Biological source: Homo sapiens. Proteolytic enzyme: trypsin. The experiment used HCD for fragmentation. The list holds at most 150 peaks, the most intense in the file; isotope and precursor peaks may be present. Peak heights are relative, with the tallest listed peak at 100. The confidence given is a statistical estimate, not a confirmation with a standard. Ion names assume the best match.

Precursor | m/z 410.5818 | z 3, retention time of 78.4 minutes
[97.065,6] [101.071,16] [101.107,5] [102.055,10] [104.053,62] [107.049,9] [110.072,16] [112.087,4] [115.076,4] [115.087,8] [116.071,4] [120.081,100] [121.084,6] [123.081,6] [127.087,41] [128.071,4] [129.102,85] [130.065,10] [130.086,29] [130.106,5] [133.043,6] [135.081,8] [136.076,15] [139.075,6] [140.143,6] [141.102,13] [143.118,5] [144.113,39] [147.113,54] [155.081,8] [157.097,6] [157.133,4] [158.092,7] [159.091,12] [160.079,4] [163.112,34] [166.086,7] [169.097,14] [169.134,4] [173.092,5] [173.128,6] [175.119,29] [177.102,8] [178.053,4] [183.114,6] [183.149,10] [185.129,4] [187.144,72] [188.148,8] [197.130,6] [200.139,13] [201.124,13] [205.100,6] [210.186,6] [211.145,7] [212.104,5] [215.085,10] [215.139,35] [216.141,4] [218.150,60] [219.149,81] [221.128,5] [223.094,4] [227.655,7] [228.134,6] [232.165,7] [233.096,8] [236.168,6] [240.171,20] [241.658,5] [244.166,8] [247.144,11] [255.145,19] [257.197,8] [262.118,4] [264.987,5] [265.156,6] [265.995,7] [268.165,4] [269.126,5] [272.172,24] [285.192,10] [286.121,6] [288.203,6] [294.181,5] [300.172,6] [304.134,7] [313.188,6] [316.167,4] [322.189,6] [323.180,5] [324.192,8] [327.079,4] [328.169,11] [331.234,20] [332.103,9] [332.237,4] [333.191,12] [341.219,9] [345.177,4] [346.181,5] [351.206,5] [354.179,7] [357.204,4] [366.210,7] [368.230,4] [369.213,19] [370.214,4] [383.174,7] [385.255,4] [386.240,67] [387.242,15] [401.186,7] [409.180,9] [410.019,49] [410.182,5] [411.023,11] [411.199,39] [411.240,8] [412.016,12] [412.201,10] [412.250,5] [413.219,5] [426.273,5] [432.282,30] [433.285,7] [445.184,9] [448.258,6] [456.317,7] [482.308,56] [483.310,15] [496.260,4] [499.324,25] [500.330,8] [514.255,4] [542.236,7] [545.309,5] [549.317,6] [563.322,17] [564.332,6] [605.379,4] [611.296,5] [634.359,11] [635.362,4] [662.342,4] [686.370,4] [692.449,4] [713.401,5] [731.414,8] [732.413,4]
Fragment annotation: y1 = 147.113; y2 = 218.150; y3 = 331.234; y4 = 432.282; y5 = 563.322; y6 = 634.359; y7 = 731.414; y7^2 = 366.210; b3 = 386.240; b4 = 499.324; y1-H2O = 129.102; y1-NH3 = 130.086; y2-H2O = 200.139; y2-NH3 = 201.124; y5-H2O = 545.309; y7-H2O = 713.401; y7-H2O^2 = 357.204; b3-H2O = 368.230; b3-NH3 = 369.213; AMT-H2O internal = 286.121; AMT internal = 304.134; MTI-H2O internal = 328.169; MTI internal = 346.181; PAMT internal = 401.186; IPAM internal = 413.219; imm K = 101.107; imm M = 104.053; y1-H2O iso1 = 130.106; y3 iso1 = 332.237; b3-NH3 iso1 = 370.214; b3 iso1 = 387.242; y4 iso1 = 433.285; b4 iso1 = 500.330; y6 iso1 = 635.362; y7 iso1 = 732.413
Interpretation: [Carbamyl]-TLKIPAMTIAK
Estimated confidence: confident
Not ruled out: none
Modified residues: carbamylation on the N-terminus; Calculated monoisotopic mass: 1228.7213 Da; Taxon: Homo sapiens; Observed mass: 1228.724 Da; Order taken from the database: T1-K3